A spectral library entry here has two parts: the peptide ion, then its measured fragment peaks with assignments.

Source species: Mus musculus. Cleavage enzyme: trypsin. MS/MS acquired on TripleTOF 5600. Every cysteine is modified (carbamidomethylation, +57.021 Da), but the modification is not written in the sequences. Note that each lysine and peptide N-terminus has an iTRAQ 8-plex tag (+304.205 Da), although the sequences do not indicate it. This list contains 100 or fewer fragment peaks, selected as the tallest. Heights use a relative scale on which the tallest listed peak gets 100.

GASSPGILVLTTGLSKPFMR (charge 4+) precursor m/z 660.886
110.072	7
141.092	9
143.100	8
145.103	11
147.107	11
155.082	21
158.089	9 y1-NH3
160.089	10
165.120	8
174.070	9
175.115	11 y1
185.165	21
200.190	7
201.172	6
201.184	29
203.187	14
205.198	7
213.163	14
215.134	9
219.191	17
221.194	8
240.169	11
242.119	7
268.167	13
305.205	13
362.228	19 b1
376.180	7
399.240	7
405.275	14 a2
418.294	9
433.247	7
433.256	7
433.268	28 b2
433.298	7
451.304	11
451.323	9
468.291	6
492.316	7 a3
519.361	6
520.289	10
520.305	10 b3
520.326	10
526.273	7
533.250	8 y4-NH3
534.261	7
544.336	7
550.274	39 y4
571.325	9
575.194	14
589.317	34 b4-H2O
589.341	7
592.842	8
607.326	50 b4
607.359	17
620.378	7
670.871	18 y9(2+)
671.399	13
673.364	9
686.371	6 b5-H2O
721.404	18 y10(2+)
721.913	25
725.384	7
733.400	7
760.386	9
761.364	8
761.391	70
761.402	7 b6
761.419	100
761.454	20
762.412	33
769.450	6 y11-NH3(2+)
846.485	25 a7
846.517	8
874.450	15
874.482	34 b7
874.511	65
875.467	22
878.468	8
935.537	8
982.586	11 y5
987.554	58
987.562	21 b8
987.599	13
988.637	7
1036.582	13
1069.589	10
1069.615	13 y6
1070.599	12
1087.651	11
1137.634	7
1138.610	14
1223.630	8
1239.691	30
1239.704	13 y8
1250.701	7
1251.681	10
1340.742	11 y9
1405.766	7
1554.885	54 y11
1654.962	22
Match probability: 99%

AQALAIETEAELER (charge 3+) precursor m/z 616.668
102.055	9 Imm-E
110.071	7
136.075	18
141.095	12
143.101	8
145.106	16
147.109	8
155.081	6
158.090	12 y1-NH3
160.086	19
166.101	6
169.099	6
171.055	14
175.119	39 y1
201.084	10 internal EA
201.185	21
203.185	12
212.101	8
213.085	12 internal ET-H2O
215.140	14 internal IE-CO
219.191	12
231.095	7 internal ET
231.111	7
243.133	14 internal IE
252.659	8
255.085	6
269.120	6
284.130	8
298.143	7
304.162	9 y2
304.226	8
305.209	20 intact tag
313.210	14
322.237	9
333.157	7
348.251	9 a1
357.174	6
374.234	7
376.247	60 b1
392.248	7
395.166	10
400.226	9 y3-NH3
413.165	7
417.249	20 y3
418.297	7
433.262	7
467.284	7
476.301	7
476.319	9 a2
477.276	11
493.298	9
504.304	81 b2
511.313	16
516.304	6
519.301	9
546.287	11 y4
547.333	16
547.360	7 a3
574.310	6
574.354	9
575.325	73
575.343	100 b3
575.349	10
586.294	17
605.363	6
626.240	9
632.348	6
633.353	14
649.346	12
660.428	9 a4
667.386	6
687.395	8
688.421	34 b4
688.463	7
701.326	12
705.369	7
722.426	8
723.412	6
732.429	10
741.267	6
746.365	20 y6
746.401	9
749.385	7
759.458	61 b5
759.481	35
760.437	8
779.421	12
788.451	6
840.349	7
847.406	40 y7
847.437	25
853.440	9
958.423	9
958.463	13 y8-H2O
976.450	31 y8
976.489	15
979.509	7
1077.560	11
1089.542	20 y9
1160.573	16 y10
Match probability: 99%

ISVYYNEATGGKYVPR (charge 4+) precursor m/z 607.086
110.070	14
136.074	100 Imm-Y
141.095	11
143.101	27
145.100	29
147.107	13
153.107	13
158.087	8
159.107	9
160.086	49
161.109	10
162.089	17
162.101	10
163.107	14
171.055	11
175.118	22 y1
188.147	8
201.171	16
201.181	45
203.183	13
219.190	41
221.190	8
233.129	9
244.091	11
255.143	9 y2-NH3
257.093	13
272.168	20 y2
278.113	11
299.133	11
305.207	37 intact tag
312.171	9
313.187	7
317.170	11
322.231	8
323.221	25
362.224	7
390.208	12
398.171	8
404.275	18
418.289	49 b1
434.250	28
440.292	8
451.315	33
475.218	11
475.318	8
477.332	11 a2
487.310	51 b2-H2O
501.242	8
505.282	9
505.322	45 b2
517.360	14
520.294	8
534.305	14 y4
548.367	14
551.323	9
555.307	10
558.385	7
565.309	8
576.396	16 a3
580.355	11
586.381	27 b3-H2O
588.311	8
588.386	9
591.338	14 y8(2+)
604.390	51 b3
671.344	9
671.439	9
689.344	9
689.368	11
691.386	15 y10(2+)
748.909	13
762.409	8
767.414	9
767.446	39 b4
767.475	11
775.457	8
798.429	11
802.440	11
804.463	9
902.521	8 a5
930.513	15 b5
1014.524	8
1080.634	25 y7
1110.638	11
1166.603	8
1174.569	8
1181.684	9 y8
1181.740	9
1191.621	9
1192.602	7
1213.378	8
1252.736	20 y9
1339.672	8
1354.690	11
1366.728	9
1479.804	7
1524.785	12
1622.839	7
1657.877	11
1819.047	12
Match probability: 99%

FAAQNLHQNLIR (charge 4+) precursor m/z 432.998
101.068	12
101.091	30
102.082	10
103.054	13
106.101	27
110.070	87 Imm-H
112.082	10
136.077	17
141.093	21
143.098	23
143.108	13
145.099	19
145.113	15
147.109	25
153.107	81
157.091	12
158.083	12
159.102	15
160.087	89
161.106	9
162.093	29
163.111	28
166.102	10
172.122	33
175.118	45 y1
181.060	13
188.150	23
191.118	14
200.104	29
200.134	10
201.180	70
203.182	25
205.185	13
215.113	12
219.192	37
221.194	16
223.153	10
225.100	16
226.080	19
233.139	9
243.109	25
251.146	10
266.124	14
271.178	21 y2-NH3
288.215	11
304.223	11
305.211	33 intact tag
309.208	13
313.196	10
314.144	11 internal AQN
317.158	10
323.220	31
347.188	9
347.252	11
356.186	10
365.191	10 internal NLH
374.232	17
390.727	13 y6(2+)
392.234	11
401.285	10 y3
404.283	15
418.292	18
418.310	11
419.253	10
424.278	18
425.264	11
431.202	10
448.228	19
451.323	22
452.264	19
452.280	78 b1
476.231	15
493.252	22 internal QNLH
499.302	10
508.337	10
515.332	36 y4
518.316	10
523.318	43 b2
523.339	10
549.384	13
575.197	11
626.358	15 y5-NH3
626.380	19
643.387	100 y5
653.356	10
705.268	30
713.290	11
719.287	51
719.319	9
723.279	22
731.282	16
737.281	21
780.444	81 y6
780.476	18
791.441	10
865.380	96
893.540	36 y7
1007.587	24 y8
1008.554	11
1118.610	19 y9-NH3
Match probability: 99%